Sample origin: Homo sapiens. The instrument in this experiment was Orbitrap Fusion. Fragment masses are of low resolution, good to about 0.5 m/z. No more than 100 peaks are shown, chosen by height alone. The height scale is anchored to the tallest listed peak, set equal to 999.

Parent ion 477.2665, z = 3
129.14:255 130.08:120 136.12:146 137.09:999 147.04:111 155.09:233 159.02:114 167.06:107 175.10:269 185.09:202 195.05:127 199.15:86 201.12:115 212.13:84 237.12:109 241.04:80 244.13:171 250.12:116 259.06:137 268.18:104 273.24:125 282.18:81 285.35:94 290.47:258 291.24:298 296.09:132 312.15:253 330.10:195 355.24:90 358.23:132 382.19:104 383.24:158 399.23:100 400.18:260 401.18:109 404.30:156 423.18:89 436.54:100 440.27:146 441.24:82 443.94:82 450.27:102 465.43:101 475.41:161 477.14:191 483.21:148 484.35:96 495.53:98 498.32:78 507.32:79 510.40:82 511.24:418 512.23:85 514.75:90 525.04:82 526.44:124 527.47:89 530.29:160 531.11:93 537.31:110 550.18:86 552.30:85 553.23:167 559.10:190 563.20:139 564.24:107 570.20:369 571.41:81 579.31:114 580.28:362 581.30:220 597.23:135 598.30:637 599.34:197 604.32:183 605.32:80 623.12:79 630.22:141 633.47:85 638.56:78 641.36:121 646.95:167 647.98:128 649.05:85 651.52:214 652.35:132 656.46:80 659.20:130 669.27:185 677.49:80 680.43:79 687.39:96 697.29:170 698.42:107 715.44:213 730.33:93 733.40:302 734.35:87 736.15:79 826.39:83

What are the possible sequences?
R[Label:13C(6)15N(4)]ESQSVEEALK[Label:13C(6)15N(2)]K[Label:13C(6)15N(2)]
Estimated confidence: firm

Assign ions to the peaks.
m/z 155.09: y1
m/z 291.24: y2
m/z 404.30: y3
m/z 604.32: y5
m/z 733.40: y6
m/z 296.09: b2
m/z 383.24: b3
m/z 511.24: b4
m/z 598.30: b5
m/z 697.29: b6
m/z 826.39: b7
m/z 570.20: b10^2
m/z 638.56: b11^2
m/z 137.09: y1-18
m/z 273.24: y2-18
m/z 580.28: b5-18
m/z 268.18: a2
m/z 512.23: b4 iso1
m/z 599.34: b5 iso1
m/z 605.32: y5 iso1
m/z 734.35: y6 iso1

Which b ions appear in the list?
b2, b3, b4, b5, b6, b7, b10 and b11.

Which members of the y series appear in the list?
y1, y2, y3, y5 and y6.